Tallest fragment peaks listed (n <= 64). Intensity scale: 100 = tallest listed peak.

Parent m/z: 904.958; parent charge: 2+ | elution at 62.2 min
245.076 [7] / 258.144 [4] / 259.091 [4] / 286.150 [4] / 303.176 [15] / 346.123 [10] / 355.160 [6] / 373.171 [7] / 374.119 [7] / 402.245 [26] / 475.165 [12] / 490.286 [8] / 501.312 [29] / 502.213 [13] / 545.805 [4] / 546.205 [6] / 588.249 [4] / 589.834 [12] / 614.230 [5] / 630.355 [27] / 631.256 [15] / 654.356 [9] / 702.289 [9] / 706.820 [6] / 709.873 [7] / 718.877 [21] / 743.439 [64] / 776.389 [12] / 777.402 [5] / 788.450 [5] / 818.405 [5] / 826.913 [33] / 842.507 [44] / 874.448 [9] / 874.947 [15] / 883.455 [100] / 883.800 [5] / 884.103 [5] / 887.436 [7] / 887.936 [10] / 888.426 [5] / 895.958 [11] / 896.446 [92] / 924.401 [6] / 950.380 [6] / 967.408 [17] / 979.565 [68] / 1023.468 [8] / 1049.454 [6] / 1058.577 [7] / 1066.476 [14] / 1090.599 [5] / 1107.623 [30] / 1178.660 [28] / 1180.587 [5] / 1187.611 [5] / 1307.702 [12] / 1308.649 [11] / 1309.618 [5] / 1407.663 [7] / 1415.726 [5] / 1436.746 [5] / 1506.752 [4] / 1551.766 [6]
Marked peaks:
y2 +QR: 303.176
y3 +V: 402.245
y4 +V: 501.312
y5 +E: 630.355
y6 +L: 743.439
y7 +V: 842.507
y8 +H: 979.565
y8²⁺: 490.286
y9 +Q: 1107.623
y10 +A: 1178.660
y10²⁺: 589.834
y11 +E: 1307.702
y11²⁺: 654.356
y12 +E: 1436.746
y12²⁺: 718.877
y13 +D: 1551.766
y13²⁺: 776.389
y14²⁺ +T: 826.913
b2 +[Carbamyl]-LT: 258.144
b3 +D: 373.171
b4 +E: 502.213
b5 +E: 631.256
b6 +A: 702.289
b8 +QH: 967.408
b9 +V: 1066.476
b12 +LEV: 1407.663
b13 +V: 1506.752
y2-NH3: 286.150
y9-NH3: 1090.599
y9-NH3²⁺: 545.805
y12-H2O²⁺: 709.873
y14-NH3²⁺: 818.405
b3-H2O: 355.160
b8-NH3: 950.380
b9-NH3: 1049.454
parent-H2O²⁺: 895.958
parent-NH3²⁺: 896.446
int. DE: 245.076
int. EE: 259.091
int. TDE: 346.123
int. DEE: 374.119
int. TDEE: 475.165
Best candidate: [Carbamyl]-LTDEEAQHVLEVVQR
Conf.: secure, 99%
Alternative assignments: none
Chemical formula: C76H125N23O28; Backbone bonds with an ion: 13 of 14; Observed mass: 1807.901 Da

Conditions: The sample analysed here came from Homo sapiens. Conditions of this sample: strain: BT-474; material: cultured breast cancer cells; extract: full proteome, hydrophilic strong anion exchange fractionation; fraction: 18. Protein digestion was performed with trypsin. The technique used to fragment the peptides was HCD.